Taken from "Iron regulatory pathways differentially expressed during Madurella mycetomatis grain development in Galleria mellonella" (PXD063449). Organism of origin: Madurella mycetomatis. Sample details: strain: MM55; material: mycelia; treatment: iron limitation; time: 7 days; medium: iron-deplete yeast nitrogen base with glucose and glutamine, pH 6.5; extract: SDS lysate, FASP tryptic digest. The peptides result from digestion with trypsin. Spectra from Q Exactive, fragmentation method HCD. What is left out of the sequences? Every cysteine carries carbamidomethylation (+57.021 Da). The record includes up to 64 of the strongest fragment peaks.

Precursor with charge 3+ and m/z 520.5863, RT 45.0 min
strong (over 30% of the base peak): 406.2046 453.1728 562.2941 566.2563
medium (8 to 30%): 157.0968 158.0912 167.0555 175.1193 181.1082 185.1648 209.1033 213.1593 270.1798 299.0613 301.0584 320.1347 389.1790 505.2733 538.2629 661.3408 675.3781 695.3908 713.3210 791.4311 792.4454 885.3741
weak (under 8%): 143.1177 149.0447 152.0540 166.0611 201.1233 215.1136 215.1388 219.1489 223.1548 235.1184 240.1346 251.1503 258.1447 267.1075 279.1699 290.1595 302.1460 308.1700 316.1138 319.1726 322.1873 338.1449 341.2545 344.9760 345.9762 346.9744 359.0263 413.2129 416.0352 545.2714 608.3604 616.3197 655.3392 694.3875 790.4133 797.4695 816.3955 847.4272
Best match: HAEDLFGDIGVSSGR
ID confidence: confident
Error: -0.3 ppm
Bonds covered: 11 of 14
From protein: Eukaryotic translation initiation factor 3 subunit J (HCR1, A0A175WCU8)
Species: Madurella mycetomatis
Matched peaks:
- internal-GV, 157.10
- y1-NH3+, 158.09
- y1+, 175.12
- a2+, 181.11
- b2+, 209.10
- y2-NH3+, 215.11
- internal-IGV, 270.18
- y3-NH3+, 302.15
- internal-AED, 316.11
- y3+, 319.17
- b3-H2O+, 320.13
- b3+, 338.14
- y4-NH3+, 389.18
- y4+, 406.20
- b4+, 453.17
- y5+, 505.27
- a5+, 538.26
- y6-NH3+, 545.27
- y6+, 562.29
- b5+, 566.26
- y7+, 675.38
- b6+, 713.32
- y9+, 847.43
- b8+, 885.37